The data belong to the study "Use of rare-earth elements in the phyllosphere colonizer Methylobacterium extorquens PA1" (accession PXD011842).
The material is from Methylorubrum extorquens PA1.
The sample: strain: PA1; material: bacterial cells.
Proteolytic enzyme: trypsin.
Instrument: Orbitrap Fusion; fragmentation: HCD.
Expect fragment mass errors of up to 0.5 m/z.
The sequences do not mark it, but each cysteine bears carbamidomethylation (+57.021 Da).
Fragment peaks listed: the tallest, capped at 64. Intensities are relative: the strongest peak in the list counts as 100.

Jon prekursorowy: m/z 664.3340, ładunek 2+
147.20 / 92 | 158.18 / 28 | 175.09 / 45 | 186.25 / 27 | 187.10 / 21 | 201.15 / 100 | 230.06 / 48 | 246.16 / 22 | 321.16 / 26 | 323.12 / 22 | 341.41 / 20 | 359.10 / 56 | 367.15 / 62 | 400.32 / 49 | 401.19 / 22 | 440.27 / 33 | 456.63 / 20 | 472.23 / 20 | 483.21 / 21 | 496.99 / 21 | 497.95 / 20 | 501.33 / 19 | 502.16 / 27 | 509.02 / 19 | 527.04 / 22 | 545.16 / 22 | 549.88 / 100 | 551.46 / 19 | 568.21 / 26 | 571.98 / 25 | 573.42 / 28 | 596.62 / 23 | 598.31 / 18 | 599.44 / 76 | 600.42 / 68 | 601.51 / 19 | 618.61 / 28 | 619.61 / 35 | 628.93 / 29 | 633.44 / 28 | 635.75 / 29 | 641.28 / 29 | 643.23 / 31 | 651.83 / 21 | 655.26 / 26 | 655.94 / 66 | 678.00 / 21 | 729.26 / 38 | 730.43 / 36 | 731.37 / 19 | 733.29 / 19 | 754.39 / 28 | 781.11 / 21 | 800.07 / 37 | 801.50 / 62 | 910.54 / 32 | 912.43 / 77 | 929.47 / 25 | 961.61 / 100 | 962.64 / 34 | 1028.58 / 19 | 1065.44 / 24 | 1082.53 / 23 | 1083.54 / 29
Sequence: AGTHCAMPLLTR [99%]
Modifications: only the fixed ones
Formula: C55H94N18O16S2
Mass error: -0.2 ppm
Intensity explained: 31%
Cleavages seen: 7 of 11
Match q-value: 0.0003
Order not fixed by the main ion series: G2-T3, P8-T11
Explained peaks:
- y1, 175.09
- y5, 599.44
- y6, 730.43
- y7, 801.50
- y8, 961.61
- y9^2, 549.88
- y11^2, 628.93
- b3, 230.06
- b4, 367.15
- b6, 598.31
- b7, 729.26
- precursor-H2O^2, 655.26
- y6+i, 731.37
- y8+i, 962.64